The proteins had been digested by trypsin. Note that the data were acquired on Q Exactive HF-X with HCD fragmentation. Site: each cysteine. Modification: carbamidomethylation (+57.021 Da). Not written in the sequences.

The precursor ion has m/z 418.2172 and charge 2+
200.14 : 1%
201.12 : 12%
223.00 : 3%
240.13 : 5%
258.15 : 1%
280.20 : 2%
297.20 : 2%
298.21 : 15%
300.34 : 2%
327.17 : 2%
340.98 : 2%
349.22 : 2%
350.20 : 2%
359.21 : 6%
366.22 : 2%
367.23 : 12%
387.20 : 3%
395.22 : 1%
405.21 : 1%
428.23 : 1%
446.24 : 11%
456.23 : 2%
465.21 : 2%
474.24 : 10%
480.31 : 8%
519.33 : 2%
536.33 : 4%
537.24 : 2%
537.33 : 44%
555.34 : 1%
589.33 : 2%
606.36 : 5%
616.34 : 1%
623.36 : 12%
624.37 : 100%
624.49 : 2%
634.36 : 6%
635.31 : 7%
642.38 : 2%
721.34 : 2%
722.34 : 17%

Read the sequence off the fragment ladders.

The precursor ion at m/z 418.2172 carries charge 2+, so its neutral mass is 834.420 Da.

y series, read from the C-terminus, starting from water plus a proton (19.018):
y? 298.21: +279.19 = a stretch that the mass alone does not identify
y? 465.21: +167.00 = S(+79.97)
y? 635.31: +170.10 = a mass that would fit A + V, or G + L/I
y? 722.34: +87.03 = S
MH+ - last y ion: 113.09 = L/I

From a start of one proton (1.007), the b ions read from the N-terminal end:
b2 201.12: +200.11 = a mass that would fit L/I + S, or T + V
b3 258.15: +57.03 = G

From b 258.15, y 465.21 and the neutral mass: 113.07 = L/I

Together the steps give LSGLS(ph)[279.19], with each open stretch written as its mass. L = Leu or Ile.

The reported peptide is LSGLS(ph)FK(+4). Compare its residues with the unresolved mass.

FK(+4) weighs 279.188, for the gap of 279.19.
Total: 834.419 Da calculated, 834.420 Da from the precursor.

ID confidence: near certain
Identified fragments: 298.21 [y2]; 465.21 [y3]; 635.31 [y5]; 722.34 [y6]; 201.12 [b2]; 258.15 [b3]; 280.20 [y2-H2O]; 367.23 [y3-H3PO4]; 480.31 [y4-H3PO4]; 537.33 [y5-H3PO4]; 624.37 [y6-H3PO4]; 240.13 [b3-H2O]